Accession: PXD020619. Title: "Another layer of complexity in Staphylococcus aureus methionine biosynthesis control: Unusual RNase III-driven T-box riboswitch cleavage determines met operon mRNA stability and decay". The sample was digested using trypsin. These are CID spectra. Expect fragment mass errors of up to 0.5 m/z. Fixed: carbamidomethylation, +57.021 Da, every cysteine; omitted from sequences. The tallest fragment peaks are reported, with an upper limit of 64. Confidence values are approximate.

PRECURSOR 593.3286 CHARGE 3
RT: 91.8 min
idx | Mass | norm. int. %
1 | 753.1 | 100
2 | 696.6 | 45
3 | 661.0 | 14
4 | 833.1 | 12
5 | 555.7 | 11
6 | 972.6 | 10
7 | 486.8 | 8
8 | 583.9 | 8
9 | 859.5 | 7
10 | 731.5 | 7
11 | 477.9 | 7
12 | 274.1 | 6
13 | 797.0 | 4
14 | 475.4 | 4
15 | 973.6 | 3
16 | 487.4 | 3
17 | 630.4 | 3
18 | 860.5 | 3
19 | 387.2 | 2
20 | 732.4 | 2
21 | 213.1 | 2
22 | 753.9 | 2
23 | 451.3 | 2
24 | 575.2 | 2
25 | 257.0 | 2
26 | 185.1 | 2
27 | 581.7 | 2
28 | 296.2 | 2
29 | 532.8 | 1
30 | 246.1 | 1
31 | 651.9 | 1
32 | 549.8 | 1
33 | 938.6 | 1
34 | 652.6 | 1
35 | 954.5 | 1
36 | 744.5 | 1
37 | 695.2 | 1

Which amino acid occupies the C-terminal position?
R = arginine.

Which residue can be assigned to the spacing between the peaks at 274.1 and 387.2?
The two peaks differ by 113.1; this matches leucine or isoleucine (L/I), residue mass 113.1.

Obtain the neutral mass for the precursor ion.
By the relation M = (m/z − 1.00728) × 3, M is 1776.964 Da.

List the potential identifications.
1. LCLAQQDIFR[Label:13C(6)15N(4)]PQLR[Label:13C(6)15N(4)] (confident)

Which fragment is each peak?
274.1 -> b2; 387.2 -> b3; 475.4 -> y7^2+; 555.7 -> y13^3+; 661.0 -> y10^2+; 696.6 -> y11^2+; 753.1 -> y12^2+; 833.1 -> y13^2+

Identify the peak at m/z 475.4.
m/z 475.4: y7^2+, the last 7 residues (IFRPQLR), charge 2+.

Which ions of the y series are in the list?
y7, y10, y11, y12 and y13.

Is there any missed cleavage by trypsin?
Missed sites: 0.

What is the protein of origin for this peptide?
Phosphoenolpyruvate-protein phosphotransferase (ptsI, P51183), residues 364 to 377 (other genes whose proteins hold it: 2).